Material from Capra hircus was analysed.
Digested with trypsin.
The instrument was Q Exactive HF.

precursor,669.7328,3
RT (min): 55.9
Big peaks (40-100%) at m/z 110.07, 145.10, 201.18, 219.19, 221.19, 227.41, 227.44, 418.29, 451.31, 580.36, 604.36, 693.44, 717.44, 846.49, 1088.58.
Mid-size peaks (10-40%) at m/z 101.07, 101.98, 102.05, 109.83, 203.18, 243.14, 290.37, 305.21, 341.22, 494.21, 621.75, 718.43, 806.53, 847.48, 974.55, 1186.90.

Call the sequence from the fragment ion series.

For precursor m/z 669.7328 and charge 3+: neutral mass 2006.177 Da.

Reading the y ions from the C-terminus, with water plus a proton (19.018) as the start:
y1 451.31: +432.29 = K(+304.21)
y2 580.36: +129.05 = E
y3 693.44: +113.08 = L/I
y4 806.53: +113.09 = L/I
How far from the last y ion to MH+? 1200.65 = a gap (residues unknown)

For the b series, read from the N-terminus and start from a proton (1.007):
b1 418.29: +417.28 = L/I with the terminal +304.21
b(n) 604.36: +186.07 = a gap that fits W, or A + D, or E + G (order open)
b(n) 717.44: +113.08 = L/I
b(n) 846.49: +129.05 = E
b(n) 974.55: +128.06 = Q
b(n) 1088.58: +114.03 = N

Between the cleavages of b 1088.58 and y 806.53, by the precursor mass: 113.08 = L/I

Sequence with mass gaps: (itraq8)-L(186.07 Da)LEQNLLLEK(itraq8). L is written for L/I.

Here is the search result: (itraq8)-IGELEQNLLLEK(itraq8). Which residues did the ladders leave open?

- GE: calculated 186.064, observed 186.07
Its calculated mass is 2006.187 Da, and the precursor gives 2006.177.

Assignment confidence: firm, 99%
Fragment ions: 101.07 = imm. Q, 102.05 = imm. E, 418.29 = b1, 451.31 = y1, 580.36 = y2, 604.36 = b3, 693.44 = y3, 717.44 = b4, 806.53 = y4, 846.49 = b5, 974.55 = b6, 1088.58 = b7